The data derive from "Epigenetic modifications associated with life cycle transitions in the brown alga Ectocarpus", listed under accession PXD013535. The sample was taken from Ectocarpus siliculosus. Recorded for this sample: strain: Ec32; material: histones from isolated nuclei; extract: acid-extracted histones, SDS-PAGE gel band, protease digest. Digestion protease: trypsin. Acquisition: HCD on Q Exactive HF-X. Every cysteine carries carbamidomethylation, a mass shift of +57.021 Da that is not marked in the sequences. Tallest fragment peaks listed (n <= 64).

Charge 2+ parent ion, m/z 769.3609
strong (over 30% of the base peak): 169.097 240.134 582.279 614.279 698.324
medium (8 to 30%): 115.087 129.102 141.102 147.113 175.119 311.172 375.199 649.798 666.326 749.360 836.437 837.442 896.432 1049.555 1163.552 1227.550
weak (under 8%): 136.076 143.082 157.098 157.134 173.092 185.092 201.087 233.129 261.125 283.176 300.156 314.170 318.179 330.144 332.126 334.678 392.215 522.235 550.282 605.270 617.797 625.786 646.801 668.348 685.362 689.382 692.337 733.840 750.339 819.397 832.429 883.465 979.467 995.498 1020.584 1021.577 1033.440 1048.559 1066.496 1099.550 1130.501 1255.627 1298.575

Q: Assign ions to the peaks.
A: 147.113 [y1 +K]; 318.179 [y4 +GGG]; 375.199 [y5 +G]; 692.337 [y8 +GM(+15.99)L]; 749.360 [y9 +G]; 896.432 [y10 +F]; 522.235 [y11²⁺ +M(+15.99)]; 1130.501 [y12 +S]; 1227.550 [y13 +P]; 614.279 [y13²⁺]; 649.798 [y14²⁺ +A]; 698.324 [y15²⁺ +P]; 733.840 [y16²⁺ +A]; 143.082 [b2 +AA]; 240.134 [b3 +P]; 311.172 [b4 +A]; 129.102 [y1-H2O]; 685.362 [y9-CH4SO]; 832.429 [y10-CH4SO]; 979.467 [y11-CH4SO]; 1066.496 [y12-CH4SO]; 1163.552 [y13-CH4SO]; 582.279 [y13-CH4SO²⁺]; 605.270 [y13-H2O²⁺]; 617.797 [y14-CH4SO²⁺]; 666.326 [y15-CH4SO²⁺]; 115.087 [a2]; 283.176 [a4]; 141.102 [AP-CO internal]; 157.098 [PS-CO internal]; 169.097 [AP internal]; 185.092 [PS internal]; 261.125 [M(+15.99)L internal]; 332.126 [PSM(+15.99) internal]

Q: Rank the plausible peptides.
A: AAPAPSM(+15.99)FGGM(+15.99)LGGGGK - 99%

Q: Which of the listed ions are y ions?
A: y1, y4, y5, y8, y9, y10, y11, y12, y13, y14, y15 and y16.